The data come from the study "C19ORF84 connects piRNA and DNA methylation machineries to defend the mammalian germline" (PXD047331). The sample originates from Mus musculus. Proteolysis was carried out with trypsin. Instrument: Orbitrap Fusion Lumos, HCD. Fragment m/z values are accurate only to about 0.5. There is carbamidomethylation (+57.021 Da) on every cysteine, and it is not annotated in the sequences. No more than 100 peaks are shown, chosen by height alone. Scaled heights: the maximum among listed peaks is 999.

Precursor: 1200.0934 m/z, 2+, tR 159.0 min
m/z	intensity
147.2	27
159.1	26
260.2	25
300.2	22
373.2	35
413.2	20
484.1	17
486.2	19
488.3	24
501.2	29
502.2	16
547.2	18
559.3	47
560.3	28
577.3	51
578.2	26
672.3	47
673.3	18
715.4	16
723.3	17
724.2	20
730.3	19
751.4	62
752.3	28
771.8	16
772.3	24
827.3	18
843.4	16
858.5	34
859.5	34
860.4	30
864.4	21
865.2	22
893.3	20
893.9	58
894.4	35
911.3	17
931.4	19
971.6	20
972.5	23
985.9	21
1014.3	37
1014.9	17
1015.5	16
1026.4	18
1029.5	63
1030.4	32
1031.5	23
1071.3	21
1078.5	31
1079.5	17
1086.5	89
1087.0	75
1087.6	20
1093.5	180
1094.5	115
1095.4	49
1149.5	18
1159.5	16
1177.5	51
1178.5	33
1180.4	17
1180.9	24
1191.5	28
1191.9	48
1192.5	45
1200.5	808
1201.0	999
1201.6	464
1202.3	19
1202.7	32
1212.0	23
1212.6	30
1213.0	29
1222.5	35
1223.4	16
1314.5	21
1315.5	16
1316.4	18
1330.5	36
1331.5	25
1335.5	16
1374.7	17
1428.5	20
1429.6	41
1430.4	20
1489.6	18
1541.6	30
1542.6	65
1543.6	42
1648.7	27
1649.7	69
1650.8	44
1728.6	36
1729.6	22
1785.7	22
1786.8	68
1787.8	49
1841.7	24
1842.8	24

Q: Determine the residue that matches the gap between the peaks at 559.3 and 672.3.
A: A residue mass of 113.1, that of leucine or isoleucine (L/I), matches the observed gap of 113.0.

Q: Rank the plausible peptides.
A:
1) LDSNALHCDCEILWLADLLK (prob. 99%)

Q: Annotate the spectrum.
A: 147.2 y1, 159.1 imm(W), 260.2 y2, 373.2 y3, 413.2 b4-NH3, 484.1 b5-NH3, 488.3 y4, 501.2 b5, 559.3 y5, 672.3 y6, 673.3 y6 iso1, 723.3 a7, 751.4 b7, 752.3 b7 iso1, 858.5 y7, 893.9 y14++, 894.4 b8-NH3, 911.3 b8, 971.6 y8, 1026.4 b9, 1086.5 y18++, 1428.5 b12, 1541.6 b13, 1648.7 y13, 1785.7 y14

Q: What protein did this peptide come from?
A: Peroxidasin homolog (Pxdn, Q3UQ28), residues 186 to 205.